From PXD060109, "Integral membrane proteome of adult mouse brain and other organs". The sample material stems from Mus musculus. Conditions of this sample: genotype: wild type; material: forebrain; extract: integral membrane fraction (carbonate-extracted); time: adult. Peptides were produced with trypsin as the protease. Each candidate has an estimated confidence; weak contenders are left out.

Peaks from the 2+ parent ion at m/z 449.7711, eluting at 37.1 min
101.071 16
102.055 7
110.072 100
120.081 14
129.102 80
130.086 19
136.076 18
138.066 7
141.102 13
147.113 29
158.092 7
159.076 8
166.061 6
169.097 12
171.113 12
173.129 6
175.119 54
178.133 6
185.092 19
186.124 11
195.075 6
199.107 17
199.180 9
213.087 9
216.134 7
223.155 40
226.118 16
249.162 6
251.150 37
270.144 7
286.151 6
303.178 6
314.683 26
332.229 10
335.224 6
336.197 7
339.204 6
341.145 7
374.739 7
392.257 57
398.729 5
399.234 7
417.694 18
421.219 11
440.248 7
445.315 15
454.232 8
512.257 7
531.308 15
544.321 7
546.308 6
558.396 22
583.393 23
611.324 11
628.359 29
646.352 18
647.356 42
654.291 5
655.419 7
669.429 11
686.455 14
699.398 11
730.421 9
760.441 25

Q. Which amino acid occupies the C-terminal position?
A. Lysine, K.

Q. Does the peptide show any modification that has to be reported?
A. None to report.

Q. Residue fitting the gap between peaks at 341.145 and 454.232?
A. Taking the difference yields 113.087, in agreement with leucine or isoleucine (L/I), residue mass 113.084.

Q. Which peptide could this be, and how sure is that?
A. DPQLLGKK - secure, 99%

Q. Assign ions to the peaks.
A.
| m/z | ion |
|---|---|
| 101.071 | Imm-Q |
| 129.102 | y1-H2O+ |
| 130.086 | y1-NH3+ |
| 147.113 | y1+ |
| 185.092 | a2+ |
| 195.075 | b2-H2O+ |
| 213.087 | b2+ |
| 332.229 | y3+ |
| 339.204 | internal PQL |
| 341.145 | b3+ |
| 392.257 | y7++ |
| 445.315 | y4+ |
| 454.232 | b4+ |
| 558.396 | y5+ |
| 669.429 | y6-NH3+ |
| 686.455 | y6+ |

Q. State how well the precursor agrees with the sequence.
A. The m/z should be 449.7715 in theory, so the error is -0.8 ppm.